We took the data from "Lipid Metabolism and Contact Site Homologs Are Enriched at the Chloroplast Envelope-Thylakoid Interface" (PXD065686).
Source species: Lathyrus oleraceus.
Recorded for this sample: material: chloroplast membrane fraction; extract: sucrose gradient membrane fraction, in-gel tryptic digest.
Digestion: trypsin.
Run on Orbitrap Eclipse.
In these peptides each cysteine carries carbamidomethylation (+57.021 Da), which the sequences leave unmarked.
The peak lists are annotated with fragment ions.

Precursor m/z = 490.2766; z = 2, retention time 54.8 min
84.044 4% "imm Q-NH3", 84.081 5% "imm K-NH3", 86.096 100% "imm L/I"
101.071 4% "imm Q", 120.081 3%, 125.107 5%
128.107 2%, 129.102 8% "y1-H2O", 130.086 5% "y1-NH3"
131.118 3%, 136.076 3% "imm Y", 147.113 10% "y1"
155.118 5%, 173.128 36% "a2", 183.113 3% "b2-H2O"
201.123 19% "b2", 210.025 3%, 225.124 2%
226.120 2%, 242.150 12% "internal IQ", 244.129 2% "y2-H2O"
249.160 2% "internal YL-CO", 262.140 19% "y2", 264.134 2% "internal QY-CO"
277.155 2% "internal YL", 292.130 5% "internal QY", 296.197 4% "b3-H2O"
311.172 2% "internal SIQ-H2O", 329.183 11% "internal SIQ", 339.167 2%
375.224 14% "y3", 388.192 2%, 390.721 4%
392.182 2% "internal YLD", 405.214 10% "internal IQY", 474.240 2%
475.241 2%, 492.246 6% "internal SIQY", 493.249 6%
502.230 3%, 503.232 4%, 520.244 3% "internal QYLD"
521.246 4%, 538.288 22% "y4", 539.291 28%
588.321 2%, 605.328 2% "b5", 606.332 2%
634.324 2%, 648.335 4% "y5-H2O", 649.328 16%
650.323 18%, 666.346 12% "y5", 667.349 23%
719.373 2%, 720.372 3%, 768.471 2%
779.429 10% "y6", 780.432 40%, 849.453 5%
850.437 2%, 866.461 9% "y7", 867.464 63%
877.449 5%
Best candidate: LSIQYLDK, high
Theoretical neutral mass: 978.5386 Da; Precursor mass error: +0.1 ppm; Cleavages seen: 7 of 7; Residues the ladder does not order: none